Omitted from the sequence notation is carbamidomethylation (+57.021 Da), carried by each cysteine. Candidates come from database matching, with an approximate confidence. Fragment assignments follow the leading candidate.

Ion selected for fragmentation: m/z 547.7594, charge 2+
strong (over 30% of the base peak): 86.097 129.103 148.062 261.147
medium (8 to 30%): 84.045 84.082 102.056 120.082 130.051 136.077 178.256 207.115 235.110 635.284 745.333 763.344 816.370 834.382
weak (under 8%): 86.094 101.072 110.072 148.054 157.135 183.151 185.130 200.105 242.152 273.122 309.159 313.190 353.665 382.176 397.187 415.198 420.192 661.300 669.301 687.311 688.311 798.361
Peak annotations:
imm(E-H2O) 84.045
imm(L/I) 86.097
imm(Q) 101.072
imm(E) 102.056
imm(F) 120.082
y1-H2O 130.051
y1 148.062
internal AL-CO 157.135
internal AL 185.130
internal GAA 200.105
a2 207.115
b2 235.110
internal GAL 242.152
y2 261.147
internal SGQ 273.122
internal AGAL 313.190
b4 420.192
b7 635.284
b8-H2O 688.311
b9-H2O 745.333
b9 763.344
b10-H2O 816.370
b10 834.382
Putative peptide: FSGQSGAAGALE [0.99]
Calculated monoisotopic mass: 1093.5040 Da
Error: +0.2 ppm
Bonds covered: 6 of 11
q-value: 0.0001
From protein: Protein SON (SON, P18583)
Taxon: Homo sapiens
Neutral mass: 1093.504 Da
Order not shown by the fragments: F1-S2, G3-Q4, S5-A7, A8-G9

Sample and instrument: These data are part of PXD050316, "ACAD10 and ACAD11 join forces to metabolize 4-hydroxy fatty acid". The biological material was derived from Homo sapiens. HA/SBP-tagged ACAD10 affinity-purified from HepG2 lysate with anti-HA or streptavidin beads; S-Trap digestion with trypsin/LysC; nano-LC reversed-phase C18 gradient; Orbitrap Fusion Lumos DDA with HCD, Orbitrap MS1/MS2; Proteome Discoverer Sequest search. Sample conditions: material: cell lysate affinity pull-down; extract: anti-HA pull-down. These are HCD spectra acquired on Orbitrap Fusion Lumos.